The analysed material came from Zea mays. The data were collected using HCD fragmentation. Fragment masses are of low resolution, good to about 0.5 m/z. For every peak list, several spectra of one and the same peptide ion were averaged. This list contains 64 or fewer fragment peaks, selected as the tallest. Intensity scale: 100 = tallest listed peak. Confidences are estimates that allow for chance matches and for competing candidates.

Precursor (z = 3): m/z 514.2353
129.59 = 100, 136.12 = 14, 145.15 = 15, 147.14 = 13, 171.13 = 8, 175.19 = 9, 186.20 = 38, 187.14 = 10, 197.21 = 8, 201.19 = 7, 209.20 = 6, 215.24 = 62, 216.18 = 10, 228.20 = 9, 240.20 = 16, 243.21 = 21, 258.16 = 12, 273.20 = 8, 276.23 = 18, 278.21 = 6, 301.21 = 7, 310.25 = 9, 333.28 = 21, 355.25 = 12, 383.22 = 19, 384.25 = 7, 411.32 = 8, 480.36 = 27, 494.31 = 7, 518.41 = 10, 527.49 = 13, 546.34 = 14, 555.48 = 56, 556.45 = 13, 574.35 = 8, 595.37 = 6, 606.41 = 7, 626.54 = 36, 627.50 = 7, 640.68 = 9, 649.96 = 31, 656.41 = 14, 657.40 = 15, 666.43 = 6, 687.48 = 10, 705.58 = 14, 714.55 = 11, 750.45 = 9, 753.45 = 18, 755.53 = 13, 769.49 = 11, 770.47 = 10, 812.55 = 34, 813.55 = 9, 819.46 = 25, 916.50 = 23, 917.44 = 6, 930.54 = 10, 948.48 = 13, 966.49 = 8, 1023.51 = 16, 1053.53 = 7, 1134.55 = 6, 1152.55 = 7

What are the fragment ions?
  276.23 y2 +KE
  333.28 y3 +G
  480.36 y4 +F
  595.37 y5 +D
  666.43 y6 +A
  753.45 y7 +S
  916.50 y8 +Y
  1053.53 y9 +H
  527.49 y9(2+)
  606.41 y11(2+) +SA
  649.96 y12(2+) +S
  714.55 y13(2+) +E
  243.21 b2 +LE
  209.20 b4(2+) +SS
  518.41 y9-H2O(2+)
  705.58 y13-H2O(2+)
  215.24 a2
  136.12 Y immonium
  917.44 y8 13C

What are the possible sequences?
LESSAHYSADFGKE, 99%

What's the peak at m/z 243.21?
The signal at m/z 243.21 is annotated b2: the first 2 residues (LE), charge 1+.

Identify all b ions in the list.
b2 and b4.